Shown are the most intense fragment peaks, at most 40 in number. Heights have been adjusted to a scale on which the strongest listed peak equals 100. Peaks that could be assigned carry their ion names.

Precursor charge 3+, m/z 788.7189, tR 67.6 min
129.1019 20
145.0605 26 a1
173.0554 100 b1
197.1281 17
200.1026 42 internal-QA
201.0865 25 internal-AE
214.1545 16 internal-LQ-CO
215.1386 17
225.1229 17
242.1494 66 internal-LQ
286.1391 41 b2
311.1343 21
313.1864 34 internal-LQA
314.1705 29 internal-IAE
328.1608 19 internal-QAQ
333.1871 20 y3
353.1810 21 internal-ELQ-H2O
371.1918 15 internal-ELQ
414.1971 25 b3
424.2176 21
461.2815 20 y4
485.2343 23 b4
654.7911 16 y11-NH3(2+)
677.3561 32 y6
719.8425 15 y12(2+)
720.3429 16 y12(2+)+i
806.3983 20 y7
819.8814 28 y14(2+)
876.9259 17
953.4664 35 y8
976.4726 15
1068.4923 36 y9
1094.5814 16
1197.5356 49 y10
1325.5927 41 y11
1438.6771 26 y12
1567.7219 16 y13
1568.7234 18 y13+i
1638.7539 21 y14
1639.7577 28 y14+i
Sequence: [+43.0058]-ELQAQIAELQEDFESEKASR
Assignment confidence: secure, 99%
Other possibilities: none
Modifications: carbamylation on the N-terminus; Chemical formula: C99H158N28O39; Species: Homo sapiens; Precursor neutral mass: 2363.135 Da; Stretches of unproven order: Q5-I6, S15-E16, A18-R20

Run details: Sample species: Homo sapiens. Recorded for this sample: clinical group: histologically normal; time: fetal; material: testis; extract: basic reversed-phase peptide fractionation; method: basic reversed-phase fractionation, LTQ Orbitrap Elite; fraction: 27. Proteins were subjected to digestion with trypsin. Acquired with HCD fragmentation.